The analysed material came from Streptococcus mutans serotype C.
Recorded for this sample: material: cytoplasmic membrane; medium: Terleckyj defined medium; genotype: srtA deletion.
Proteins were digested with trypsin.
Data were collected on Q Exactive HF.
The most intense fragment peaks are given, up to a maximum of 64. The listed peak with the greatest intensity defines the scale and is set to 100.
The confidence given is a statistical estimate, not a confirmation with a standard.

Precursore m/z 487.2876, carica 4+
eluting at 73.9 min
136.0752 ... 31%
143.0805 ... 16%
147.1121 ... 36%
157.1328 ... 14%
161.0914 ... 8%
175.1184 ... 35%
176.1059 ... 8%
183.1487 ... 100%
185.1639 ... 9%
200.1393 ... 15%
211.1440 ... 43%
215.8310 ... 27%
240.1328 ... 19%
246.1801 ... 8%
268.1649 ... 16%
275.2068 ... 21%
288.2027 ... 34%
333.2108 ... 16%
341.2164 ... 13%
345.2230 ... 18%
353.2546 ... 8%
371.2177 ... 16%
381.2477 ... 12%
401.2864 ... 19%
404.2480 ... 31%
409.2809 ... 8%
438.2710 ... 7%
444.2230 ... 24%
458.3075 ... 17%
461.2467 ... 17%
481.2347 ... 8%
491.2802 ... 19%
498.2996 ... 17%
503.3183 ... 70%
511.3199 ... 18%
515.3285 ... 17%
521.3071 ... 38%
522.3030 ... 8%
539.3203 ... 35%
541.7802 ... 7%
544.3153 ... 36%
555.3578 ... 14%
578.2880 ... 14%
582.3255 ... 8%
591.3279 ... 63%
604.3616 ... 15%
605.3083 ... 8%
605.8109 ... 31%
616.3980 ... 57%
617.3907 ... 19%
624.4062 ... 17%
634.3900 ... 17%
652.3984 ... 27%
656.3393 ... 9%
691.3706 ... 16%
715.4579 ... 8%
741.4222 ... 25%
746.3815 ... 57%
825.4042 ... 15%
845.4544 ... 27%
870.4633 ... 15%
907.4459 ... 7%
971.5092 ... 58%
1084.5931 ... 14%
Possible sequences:
- TGPLIGIIPITEHLSEKK, firm
Molecular formula: C89H152N22O26; Precursor error: -1.8 ppm; Bonds covered: 12 of 17; Taxon: Streptococcus mutans
Fragment matches:
y10^2	591.3279
y8	971.5092
b6-18	521.3071
y1	147.1121
b6	539.3203
y3	404.2480
b7	652.3984
y6	741.4222
y2	275.2068
y4	491.2802
a6	511.3199
a7	624.4062
b7-18	634.3900
GPL internal	268.1649
PITEHL internal	691.3706
y6^2	371.2177
y7	870.4633
y5	604.3616
y9	1084.5931
PITEH internal	578.2880
GPLI internal	381.2477
y10-18^2	582.3255
ITEH internal	481.2347
Another precursor seems to contribute: KFANIGDVIVASVK, 3+, precursor 487.62. Ions: y2 246.1801, y3 333.2108, b4 461.2467, y5 503.3183, y6 616.3980, b7 746.3815